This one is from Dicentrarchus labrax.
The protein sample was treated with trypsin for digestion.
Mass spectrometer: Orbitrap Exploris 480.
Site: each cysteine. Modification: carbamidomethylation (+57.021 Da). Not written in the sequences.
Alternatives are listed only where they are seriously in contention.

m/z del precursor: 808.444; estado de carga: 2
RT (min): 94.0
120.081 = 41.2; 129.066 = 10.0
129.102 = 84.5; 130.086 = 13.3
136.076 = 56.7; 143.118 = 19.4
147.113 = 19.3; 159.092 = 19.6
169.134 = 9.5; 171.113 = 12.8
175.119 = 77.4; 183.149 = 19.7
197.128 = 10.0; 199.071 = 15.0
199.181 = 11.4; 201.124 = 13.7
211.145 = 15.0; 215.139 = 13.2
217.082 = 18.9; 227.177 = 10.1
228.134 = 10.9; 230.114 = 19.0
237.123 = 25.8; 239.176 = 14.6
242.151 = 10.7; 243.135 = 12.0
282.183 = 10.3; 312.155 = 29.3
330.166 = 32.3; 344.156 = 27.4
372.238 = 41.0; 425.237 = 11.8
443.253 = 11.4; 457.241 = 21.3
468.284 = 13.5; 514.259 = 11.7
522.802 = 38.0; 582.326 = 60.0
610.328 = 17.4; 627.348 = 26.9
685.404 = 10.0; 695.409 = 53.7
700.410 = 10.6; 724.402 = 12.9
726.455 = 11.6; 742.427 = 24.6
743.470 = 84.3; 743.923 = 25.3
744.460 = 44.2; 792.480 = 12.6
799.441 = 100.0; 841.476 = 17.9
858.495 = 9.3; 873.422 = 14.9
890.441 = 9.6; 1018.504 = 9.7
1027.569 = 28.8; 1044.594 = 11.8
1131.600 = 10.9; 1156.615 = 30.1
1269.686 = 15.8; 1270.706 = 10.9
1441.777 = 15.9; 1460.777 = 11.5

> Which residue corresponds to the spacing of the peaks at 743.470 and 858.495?
The spacing comes out at 115.025. That corresponds to aspartate (D), residue mass 115.027.

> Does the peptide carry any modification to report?
No, nothing to report.

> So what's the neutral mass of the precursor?
A neutral mass of 1614.873 Da follows from (m/z − 1.00728) × 2.

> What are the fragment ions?
175.12 = y1 +R; 743.47 = y5; 858.50 = y6 +D; 1044.59 = y8 +SV; 522.80 = y8(2+); 700.41 = y11(2+) +LLE; 743.92 = y12(2+) +S; 217.08 = b2 +ES; 330.17 = b3 +L; 443.25 = b4 +L; 873.42 = b8; 1441.78 = b12; 841.48 = y6-NH3; 1027.57 = y8-NH3; 1156.62 = y9-NH3; 1269.69 = y10-NH3; 199.07 = b2-H2O; 312.16 = b3-H2O; 425.24 = b4-H2O; 799.44 = precursor-H2O(2+); 199.18 = int LL-CO; 201.12 = int SL; 215.14 = int LE-CO; 227.18 = int LL; 243.14 = int LE; 159.09 = Imm-W

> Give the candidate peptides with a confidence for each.
ESLLESVDWLIRR, 99%